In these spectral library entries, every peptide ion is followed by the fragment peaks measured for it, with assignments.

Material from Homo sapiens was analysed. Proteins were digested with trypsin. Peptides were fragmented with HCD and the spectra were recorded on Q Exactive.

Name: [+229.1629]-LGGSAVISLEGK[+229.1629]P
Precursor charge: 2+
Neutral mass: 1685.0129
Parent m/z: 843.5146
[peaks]
* 101.071 ... 2
* 102.055 ... 1 <immonium E>
* 110.072 ... 18
* 120.081 ... 6
* 136.076 ... 9
* 138.055 ... 3
* 155.082 ... 2
* 155.126 ... 1
* 156.077 ... 1
* 159.091 ... 4
* 173.150 ... 6
* 175.120 ... 7
* 175.156 ... 4
* 176.159 ... 6
* 186.153 ... 4
* 188.160 ... 8
* 229.167 ... 4
* 230.170 ... 100 <tag ion>
* 230.188 ... 1
* 248.181 ... 26
* 273.212 ... 4
* 313.243 ... 3
* 315.259 ... 9 <a1>
* 317.202 ... 3
* 329.239 ... 2
* 343.255 ... 13 <b1>
* 344.215 ... 3
* 345.196 ... 3
* 376.276 ... 24
* 393.233 ... 2
* 400.275 ... 4 <b2>
* 415.286 ... 4
* 430.286 ... 3
* 433.297 ... 3
* 457.297 ... 6 <b3>
* 464.269 ... 2
* 473.330 ... 12 <y2>
* 477.321 ... 3
* 489.358 ... 4
* 490.305 ... 1
* 504.295 ... 5
* 516.331 ... 1 <a4>
* 530.352 ... 11 <y3>
* 535.342 ... 1
* 539.810 ... 3
* 544.330 ... 9 <b4>
* 557.338 ... 2
* 563.336 ... 3 <y9-NH3(2+)>
* 575.331 ... 4
* 581.352 ... 3
* 587.366 ... 3
* 588.352 ... 3
* 599.879 ... 1
* 613.879 ... 3
* 615.367 ... 12 <b5>
* 616.361 ... 2
* 635.388 ... 3
* 635.889 ... 4
* 649.382 ... 5
* 659.398 ... 5 <y4>
* 686.442 ... 3 <a6>
* 699.494 ... 3
* 714.437 ... 16 <b6>
* 743.473 ... 1
* 744.438 ... 3
* 745.424 ... 1
* 771.987 ... 9
* 772.480 ... 10 <y5>
* 774.413 ... 4
* 785.463 ... 1
* 785.983 ... 17 <b12(2+)>
* 794.987 ... 7
* 827.518 ... 9 <b7>
* 828.512 ... 3
* 834.489 ... 1
* 857.520 ... 3
* 859.508 ... 9 <y6>
* 860.498 ... 4
* 870.514 ... 4
* 887.485 ... 1
* 914.553 ... 8 <b8>
* 972.588 ... 4 <y7>
* 988.536 ... 3
* 1009.621 ... 1 <b9-H2O>
* 1010.620 ... 1 <b9-H2O isotope>
* 1027.625 ... 3 <b9>
* 1156.680 ... 6 <b10>
* 1157.667 ... 3
* 1213.691 ... 3 <b11>
* 1228.693 ... 1
* 1230.735 ... 6
* 1231.698 ... 3
* 1343.743 ... 4
* 1412.797 ... 3
* 1413.831 ... 6
* 1414.796 ... 3
* 1456.795 ... 1
* 1527.905 ... 6
* 1528.907 ... 8
* 1529.819 ... 6
ID confidence: 0.99

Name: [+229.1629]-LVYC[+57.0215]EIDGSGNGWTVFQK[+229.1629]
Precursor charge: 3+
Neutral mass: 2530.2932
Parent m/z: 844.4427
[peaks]
* 110.072 ... 51
* 120.081 ... 37 <immonium F>
* 132.082 ... 4
* 133.044 ... 4 <immonium C(cam)>
* 136.076 ... 9 <immonium Y>
* 159.092 ... 21 <immonium W>
* 173.129 ... 4
* 173.150 ... 5
* 175.119 ... 7
* 175.158 ... 5
* 186.154 ... 4
* 188.160 ... 6
* 213.088 ... 7
* 230.171 ... 100 <tag ion>
* 248.182 ... 25
* 284.126 ... 5
* 301.211 ... 4
* 315.260 ... 10 <a1>
* 317.206 ... 5
* 329.240 ... 5
* 343.256 ... 23 <b1>
* 376.277 ... 82 <y1>
* 377.241 ... 7
* 441.270 ... 5
* 442.325 ... 26 <b2>
* 464.270 ... 6
* 473.331 ... 65
* 487.311 ... 6 <y2-NH3>
* 489.361 ... 23
* 499.348 ... 5
* 504.337 ... 20 <y2>
* 513.361 ... 8
* 519.812 ... 10
* 565.327 ... 7
* 570.385 ... 9
* 584.398 ... 7
* 586.409 ... 5
* 603.414 ... 7
* 604.395 ... 6
* 605.390 ... 16 <b3>
* 636.438 ... 8
* 644.398 ... 11
* 649.360 ... 4
* 651.406 ... 40 <y3>
* 653.353 ... 5
* 671.431 ... 4
* 674.409 ... 5
* 710.082 ... 8
* 712.392 ... 5
* 717.462 ... 7
* 718.439 ... 14
* 727.433 ... 7
* 737.485 ... 12
* 740.387 ... 9
* 741.381 ... 6
* 747.859 ... 6
* 750.477 ... 15 <y4>
* 765.417 ... 10 <b4>
* 779.185 ... 5
* 779.427 ... 6
* 791.428 ... 5
* 799.490 ... 6
* 812.452 ... 5
* 812.950 ... 17
* 831.521 ... 10
* 851.524 ... 25 <y5>
* 866.500 ... 7
* 870.536 ... 7
* 872.443 ... 6
* 890.495 ... 4
* 893.476 ... 4
* 894.461 ... 27 <b5>
* 896.477 ... 5
* 919.518 ... 7
* 941.570 ... 9
* 944.473 ... 5
* 971.490 ... 5
* 976.534 ... 9
* 986.531 ... 5
* 1007.552 ... 12 <b6>
* 1017.558 ... 4
* 1038.622 ... 9
* 1039.604 ... 4
* 1054.655 ... 5
* 1059.505 ... 22
* 1061.603 ... 4
* 1089.618 ... 6
* 1109.620 ... 7
* 1122.571 ... 15 <b7>
* 1160.665 ... 8
* 1172.579 ... 6
* 1173.606 ... 4
* 1179.608 ... 5 <b8>
* 1242.780 ... 12
* 1259.620 ... 4
* 1266.620 ... 5 <b9>
* 1530.839 ... 4
* 1531.810 ... 4
* 1532.829 ... 5
* 1533.816 ... 5
ID confidence: 0.99